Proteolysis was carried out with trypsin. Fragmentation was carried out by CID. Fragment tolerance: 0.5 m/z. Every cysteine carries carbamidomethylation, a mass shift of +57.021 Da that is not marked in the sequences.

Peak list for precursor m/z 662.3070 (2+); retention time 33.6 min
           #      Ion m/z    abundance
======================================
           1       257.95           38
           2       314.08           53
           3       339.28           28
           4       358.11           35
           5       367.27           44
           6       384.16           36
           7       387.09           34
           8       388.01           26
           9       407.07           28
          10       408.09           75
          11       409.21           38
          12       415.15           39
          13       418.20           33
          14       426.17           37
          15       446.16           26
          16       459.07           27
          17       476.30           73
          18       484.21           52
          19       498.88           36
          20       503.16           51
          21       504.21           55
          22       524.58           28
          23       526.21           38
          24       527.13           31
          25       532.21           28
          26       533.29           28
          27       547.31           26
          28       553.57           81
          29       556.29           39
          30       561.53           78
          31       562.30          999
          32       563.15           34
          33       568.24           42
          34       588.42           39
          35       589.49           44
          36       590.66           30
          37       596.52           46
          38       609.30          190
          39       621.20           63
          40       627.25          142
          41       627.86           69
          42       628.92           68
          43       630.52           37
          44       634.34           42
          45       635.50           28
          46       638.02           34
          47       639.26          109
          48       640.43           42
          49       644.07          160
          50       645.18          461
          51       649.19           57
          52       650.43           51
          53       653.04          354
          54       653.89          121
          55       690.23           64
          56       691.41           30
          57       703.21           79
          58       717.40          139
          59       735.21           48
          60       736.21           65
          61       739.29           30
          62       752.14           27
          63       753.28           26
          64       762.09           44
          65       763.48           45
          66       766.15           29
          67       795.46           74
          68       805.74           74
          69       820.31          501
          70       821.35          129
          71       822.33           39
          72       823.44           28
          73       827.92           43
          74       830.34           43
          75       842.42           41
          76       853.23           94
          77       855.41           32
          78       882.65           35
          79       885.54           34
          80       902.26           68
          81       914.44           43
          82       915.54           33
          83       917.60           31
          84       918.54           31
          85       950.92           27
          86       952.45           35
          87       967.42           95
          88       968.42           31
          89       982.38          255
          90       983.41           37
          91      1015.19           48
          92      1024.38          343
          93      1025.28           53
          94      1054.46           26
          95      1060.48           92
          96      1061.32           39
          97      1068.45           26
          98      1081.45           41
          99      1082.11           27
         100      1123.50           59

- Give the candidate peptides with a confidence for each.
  {"AEVGFGETDEAAK": 0.99}

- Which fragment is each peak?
  562.30: y(11)^2, 820.31: y(8), 653.04: precursor-H2O^2, 1024.38: y(10), 627.25: y(12)^2, 821.35: y(8)+i, 967.42: y(9), 476.30: a(5), 690.23: b(7), 1123.50: y(11), 504.21: b(5), 1025.28: y(10)+i, 634.34: y(6), 418.20: y(4), 968.42: y(9)+i, 691.41: b(7)+i